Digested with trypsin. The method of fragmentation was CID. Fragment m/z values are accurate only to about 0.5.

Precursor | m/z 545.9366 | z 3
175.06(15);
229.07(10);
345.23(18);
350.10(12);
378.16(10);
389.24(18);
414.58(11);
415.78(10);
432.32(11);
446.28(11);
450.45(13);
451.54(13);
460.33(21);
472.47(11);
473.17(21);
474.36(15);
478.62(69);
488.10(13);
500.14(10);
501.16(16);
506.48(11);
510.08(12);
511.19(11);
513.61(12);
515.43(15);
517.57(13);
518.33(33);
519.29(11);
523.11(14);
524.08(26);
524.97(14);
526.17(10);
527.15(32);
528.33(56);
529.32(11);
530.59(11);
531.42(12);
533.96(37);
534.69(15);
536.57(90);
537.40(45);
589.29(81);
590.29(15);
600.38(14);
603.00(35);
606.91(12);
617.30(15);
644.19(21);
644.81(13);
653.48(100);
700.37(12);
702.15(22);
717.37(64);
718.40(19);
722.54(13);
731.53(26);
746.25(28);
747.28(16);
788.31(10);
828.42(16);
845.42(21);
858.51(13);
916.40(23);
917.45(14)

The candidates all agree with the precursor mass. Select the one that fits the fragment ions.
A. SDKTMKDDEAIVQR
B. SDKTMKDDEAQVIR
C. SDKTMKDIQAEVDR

The answer is SDKTMKDIQAEVDR, option C.

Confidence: 0.99
Peak identities: y1 or a2 = 175.06, y3 = 389.24, b4 = 432.32, b8++ = 460.33, y12+++ = 478.62, y4 = 518.33, y4 M+1 = 519.29, y5 = 589.29, y5 M+1 = 590.29, y10++ = 603.00, y11++ = 653.48, y6-NH3 = 700.37, y6 = 717.37, y6 M+1 = 718.40, b13++ = 731.53